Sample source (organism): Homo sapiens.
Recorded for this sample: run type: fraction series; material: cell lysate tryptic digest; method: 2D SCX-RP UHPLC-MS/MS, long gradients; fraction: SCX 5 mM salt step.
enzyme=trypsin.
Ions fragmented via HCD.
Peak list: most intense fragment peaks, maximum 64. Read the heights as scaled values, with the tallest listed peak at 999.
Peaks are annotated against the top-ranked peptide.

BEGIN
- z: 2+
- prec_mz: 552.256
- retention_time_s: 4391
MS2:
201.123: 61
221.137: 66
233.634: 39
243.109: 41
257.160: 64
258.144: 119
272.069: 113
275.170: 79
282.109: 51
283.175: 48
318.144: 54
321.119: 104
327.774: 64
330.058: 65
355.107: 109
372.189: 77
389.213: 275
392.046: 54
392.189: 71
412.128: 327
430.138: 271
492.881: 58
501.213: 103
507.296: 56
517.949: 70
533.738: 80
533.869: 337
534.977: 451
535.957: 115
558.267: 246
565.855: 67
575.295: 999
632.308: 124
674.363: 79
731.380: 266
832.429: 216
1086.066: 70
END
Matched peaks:
mz,ion
243.109,internal NQ
257.160,y2-H2O
258.144,y2-NH3
272.069,b2
275.170,y2
355.107,b3-H2O
372.189,y3-NH3
389.213,y3
412.128,b4-H2O
430.138,b4
558.267,y4-NH3
575.295,y4
674.363,y5
731.380,y6
832.429,y7
Proposed peptide: [Gln->pyro-Glu]-QC[Carbamidomethyl]TGVWNQK
ID confidence: 99%
Calculated monoisotopic mass: 1102.4866 Da | Matched intensity: 60% | Protein's organism: Homo sapiens